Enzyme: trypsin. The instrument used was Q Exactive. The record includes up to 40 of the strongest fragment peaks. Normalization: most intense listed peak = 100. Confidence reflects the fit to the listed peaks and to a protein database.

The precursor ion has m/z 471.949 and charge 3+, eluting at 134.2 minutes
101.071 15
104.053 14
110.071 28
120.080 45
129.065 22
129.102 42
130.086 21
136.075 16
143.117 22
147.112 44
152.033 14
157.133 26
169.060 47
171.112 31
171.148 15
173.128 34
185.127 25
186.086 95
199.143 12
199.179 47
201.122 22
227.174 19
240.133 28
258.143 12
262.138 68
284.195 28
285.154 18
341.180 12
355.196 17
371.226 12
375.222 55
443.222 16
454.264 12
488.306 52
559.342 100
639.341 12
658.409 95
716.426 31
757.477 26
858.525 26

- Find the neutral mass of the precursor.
  Evaluating 3 × (m/z − 1.00728) gives 1412.825 Da.

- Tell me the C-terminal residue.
  Residue: lysine (K).

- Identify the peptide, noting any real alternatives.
  GQVSAITVVALLDK (very strong)

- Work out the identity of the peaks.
  559.342 = y5, 186.086 = b2, 658.409 = y6, 262.138 = y2, 375.222 = y3, 488.306 = y4, 199.179 = internal LL-CO, 169.060 = b2-NH3, 147.112 = y1, 129.102 = y1-H2O, 173.128 = internal TV-CO, 171.112 = internal VA, 240.133 = internal VSA-H2O, 284.195 = internal VAL, 757.477 = y7, 858.525 = y8, 157.133 = internal AI-CO, 185.127 = internal AI, 143.117 = internal VA-CO, 201.122 = internal TV, 130.086 = y1-NH3, 227.174 = internal LL, 285.154 = b3, 443.222 = b5, 171.148 = internal VV-CO, 101.071 = immonium Q, 639.341 = b7-H2O, 371.226 = internal VSAI, 199.143 = internal VV, 258.143 = internal VSA

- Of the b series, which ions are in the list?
  b2, b3 and b5.

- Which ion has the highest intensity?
  What appears at m/z 559.342 is y5, namely the last 5 residues (ALLDK), charge 1+.

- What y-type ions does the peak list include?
  y1, y2, y3, y4, y5, y6, y7 and y8.

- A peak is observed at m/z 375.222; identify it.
  It is y3 at m/z 375.222: the last 3 residues (LDK), charge 1+.